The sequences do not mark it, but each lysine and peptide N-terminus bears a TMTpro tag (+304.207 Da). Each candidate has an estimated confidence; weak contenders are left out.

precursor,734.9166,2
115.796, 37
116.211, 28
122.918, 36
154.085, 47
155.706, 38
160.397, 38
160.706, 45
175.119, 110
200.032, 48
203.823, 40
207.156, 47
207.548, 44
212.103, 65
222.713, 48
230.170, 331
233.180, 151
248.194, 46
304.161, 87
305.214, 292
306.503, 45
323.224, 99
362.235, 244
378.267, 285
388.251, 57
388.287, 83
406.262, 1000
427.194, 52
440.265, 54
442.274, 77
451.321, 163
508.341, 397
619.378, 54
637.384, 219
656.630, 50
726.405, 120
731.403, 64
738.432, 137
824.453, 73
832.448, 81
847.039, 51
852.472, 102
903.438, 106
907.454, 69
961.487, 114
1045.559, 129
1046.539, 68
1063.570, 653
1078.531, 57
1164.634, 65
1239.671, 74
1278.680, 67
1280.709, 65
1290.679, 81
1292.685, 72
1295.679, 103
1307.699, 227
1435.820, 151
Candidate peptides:
* TPNNTEGK [99%]
Modified residues: only the fixed ones | Error: +0.5 ppm | Share of listed intensity explained: 56% | Bonds covered: 6 of 7 | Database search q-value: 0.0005 | Organism: Mus musculus | Residues the ladder does not order: P2-N3
Labelled peaks: 212.103 int PN, 305.214 cleaved tag, 378.267 a1, 406.262 b1, 427.194 int PNNT, 451.321 y1, 508.341 y2, 619.378 y3-H2O, 637.384 y3, 726.405 precursor-NH3^2, 731.403 b4, 738.432 y4, 832.448 b5, 852.472 y5, 961.487 b6, 1045.559 y7-H2O, 1046.539 y7-NH3, 1063.570 y7

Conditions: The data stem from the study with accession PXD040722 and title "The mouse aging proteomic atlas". Biological source: Mus musculus. The sample: strain: C57BL/6J; genotype: wild type; mixed in run: ages 6, 15, 24 and 30 months. The proteins were cleaved with trypsin. Mass spectrometer: Orbitrap Fusion Lumos.